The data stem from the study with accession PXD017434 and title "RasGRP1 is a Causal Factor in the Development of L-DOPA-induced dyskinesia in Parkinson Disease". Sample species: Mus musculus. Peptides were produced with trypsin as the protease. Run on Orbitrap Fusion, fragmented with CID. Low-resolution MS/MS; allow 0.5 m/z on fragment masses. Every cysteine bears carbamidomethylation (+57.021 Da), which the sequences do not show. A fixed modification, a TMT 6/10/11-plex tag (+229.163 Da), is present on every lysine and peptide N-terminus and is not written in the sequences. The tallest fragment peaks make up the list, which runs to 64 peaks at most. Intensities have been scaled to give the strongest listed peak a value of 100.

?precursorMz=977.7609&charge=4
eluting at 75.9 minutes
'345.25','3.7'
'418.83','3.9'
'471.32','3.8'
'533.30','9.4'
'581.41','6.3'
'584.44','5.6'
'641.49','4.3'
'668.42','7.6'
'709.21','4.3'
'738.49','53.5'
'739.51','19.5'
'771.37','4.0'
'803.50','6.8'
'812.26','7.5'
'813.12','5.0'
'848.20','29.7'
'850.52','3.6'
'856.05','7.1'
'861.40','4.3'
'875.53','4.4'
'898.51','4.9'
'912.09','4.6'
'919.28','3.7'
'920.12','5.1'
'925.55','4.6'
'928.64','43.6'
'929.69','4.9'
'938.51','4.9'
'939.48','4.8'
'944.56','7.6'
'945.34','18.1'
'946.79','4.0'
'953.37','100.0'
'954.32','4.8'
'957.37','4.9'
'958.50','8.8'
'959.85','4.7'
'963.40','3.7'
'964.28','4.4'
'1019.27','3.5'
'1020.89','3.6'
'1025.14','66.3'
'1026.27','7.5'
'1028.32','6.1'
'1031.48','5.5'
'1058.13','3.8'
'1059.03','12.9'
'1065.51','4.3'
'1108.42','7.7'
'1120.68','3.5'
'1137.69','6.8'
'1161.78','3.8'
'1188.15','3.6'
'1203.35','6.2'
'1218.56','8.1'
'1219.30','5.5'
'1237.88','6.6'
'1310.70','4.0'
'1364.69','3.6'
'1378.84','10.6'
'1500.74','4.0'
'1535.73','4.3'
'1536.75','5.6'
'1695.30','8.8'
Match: REHANIDAQSGSQAPNPSTTISPGKS(+79.97)PPPAK - 45% / REHANIDAQSGSQAPNPSTTIS(+79.97)PGKSPPPAK - 15% / REHANIDAQSGSQAPNPS(+79.97)TTISPGKSPPPAK - 5% / REHANIDAQSGSQAPNPSTT(+79.97)ISPGKSPPPAK - 5%
The doubt is over which residue is modified.
Fragment annotation, assuming the first:
641.49	y4+
738.49	y5+
1059.03	y16++
1065.51	b7+
533.30	b7++
848.20	b14++
1203.35	b21++
945.34	b16-NH3++
953.37	prec-H3PO4++++
739.51	y5+ isotope